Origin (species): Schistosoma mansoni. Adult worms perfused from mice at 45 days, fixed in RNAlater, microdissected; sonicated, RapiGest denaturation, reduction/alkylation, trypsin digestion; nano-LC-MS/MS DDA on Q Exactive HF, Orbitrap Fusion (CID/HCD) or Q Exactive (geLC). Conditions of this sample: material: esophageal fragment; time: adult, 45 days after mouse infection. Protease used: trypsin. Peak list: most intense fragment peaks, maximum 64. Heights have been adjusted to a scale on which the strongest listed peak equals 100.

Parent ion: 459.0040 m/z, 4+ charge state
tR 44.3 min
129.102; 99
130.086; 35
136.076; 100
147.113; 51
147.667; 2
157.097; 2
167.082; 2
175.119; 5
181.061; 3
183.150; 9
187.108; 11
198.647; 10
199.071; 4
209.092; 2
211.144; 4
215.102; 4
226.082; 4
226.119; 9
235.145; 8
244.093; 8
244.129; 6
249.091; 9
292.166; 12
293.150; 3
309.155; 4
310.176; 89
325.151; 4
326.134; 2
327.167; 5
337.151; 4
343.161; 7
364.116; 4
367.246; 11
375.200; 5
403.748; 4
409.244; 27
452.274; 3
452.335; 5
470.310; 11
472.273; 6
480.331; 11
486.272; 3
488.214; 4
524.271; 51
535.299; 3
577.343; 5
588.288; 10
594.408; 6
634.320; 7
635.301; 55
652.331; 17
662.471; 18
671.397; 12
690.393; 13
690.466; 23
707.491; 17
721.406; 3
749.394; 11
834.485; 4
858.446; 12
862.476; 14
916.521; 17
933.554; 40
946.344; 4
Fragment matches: 147.113 y1; 310.176 y2; 409.244 y3; 524.271 y4; 652.331 y5; 862.476 y7; 671.397 y11^2; 249.091 b2; 364.116 b3; 858.446 b7; 486.272 b8^2; 129.102 y1-H2O; 130.086 y1-NH3; 292.166 y2-H2O; 293.150 y2-NH3; 634.320 y5-H2O; 635.301 y5-NH3; 834.485 y14-H2O^2; 343.161 b6-NH3^2; 183.150 int(PL-CO); 187.108 int(DV-CO); 211.144 int(PL); 215.102 int(DV); 244.093 int(QD); 244.129 int(DK); 367.246 int(PLR); 480.331 int(PLRI); 690.466 int(PLRIPL); 136.076 Y immonium
Candidates, best first: {"M[+15.9949]TDKPLRIPLQDVYK": "99%"}
Modified residues: oxidation on M1
Elemental formula: C82H137N21O24S
Calculated mass: 1831.9866 Da
Error: +0.2 ppm
Intensity explained: 73%
Cleavages seen: 10 of 14
Neutral mass: 1831.987 Da
Order not shown by the fragments: M1-T2, P5-R7, P9-L10